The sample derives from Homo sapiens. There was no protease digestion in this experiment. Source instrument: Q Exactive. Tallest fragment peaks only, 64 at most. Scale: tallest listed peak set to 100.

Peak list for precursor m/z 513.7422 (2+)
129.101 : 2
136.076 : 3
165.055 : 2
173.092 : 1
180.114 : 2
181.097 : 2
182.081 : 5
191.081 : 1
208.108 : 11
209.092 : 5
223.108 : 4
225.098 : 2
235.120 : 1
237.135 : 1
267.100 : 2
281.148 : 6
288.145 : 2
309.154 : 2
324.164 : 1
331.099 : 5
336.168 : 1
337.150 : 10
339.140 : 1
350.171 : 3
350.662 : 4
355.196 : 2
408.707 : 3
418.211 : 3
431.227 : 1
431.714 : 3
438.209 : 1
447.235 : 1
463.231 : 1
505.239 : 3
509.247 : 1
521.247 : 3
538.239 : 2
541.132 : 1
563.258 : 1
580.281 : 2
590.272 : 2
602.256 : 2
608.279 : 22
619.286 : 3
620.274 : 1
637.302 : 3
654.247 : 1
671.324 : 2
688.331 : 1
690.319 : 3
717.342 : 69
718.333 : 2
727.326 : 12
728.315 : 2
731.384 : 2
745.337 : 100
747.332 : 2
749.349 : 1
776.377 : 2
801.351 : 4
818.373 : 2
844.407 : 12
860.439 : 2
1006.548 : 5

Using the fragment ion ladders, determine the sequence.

With m/z 513.7422 and charge 2+, the precursor has a neutral mass of 1025.470 Da.

y ladder, read from the C-terminal end, beginning with water plus a proton (19.018):
y1 182.081: +163.063 = Y
y2 281.148: +99.067 = V
y3 418.211: +137.063 = H
y4 505.239: +87.028 = S
y5 619.286: +114.047 = N
y6 690.319: +71.033 = A
y7 818.373: +128.054 = Q
MH+ exceeds the last y ion by 208.10, corresponding to possibly A + H (order not shown)

b ions, from the N-terminus, starting at a proton (1.007):
b2 209.092: +208.085 = possibly A + H (order not shown)
b3 337.150: +128.058 = Q

That gives [gap 208.085]QANSHVY; these steps do not settle the rest.

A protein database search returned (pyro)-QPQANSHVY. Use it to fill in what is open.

208.085: (pyro)-QP, 208.085 by calculation
Its calculated mass is 1025.457 Da, and the precursor gives 1025.470.

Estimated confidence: 90%
What each peak is:
immonium Y: 136.076
a2: 181.097
y1: 182.081
b2-H2O: 191.081
b2: 209.092
y2: 281.148
a3: 309.154
b3: 337.150
y3: 418.211
y4: 505.239
y5-NH3: 602.256
y5: 619.286
y6: 690.319
b7-H2O: 728.315
y7-NH3: 801.351
y7: 818.373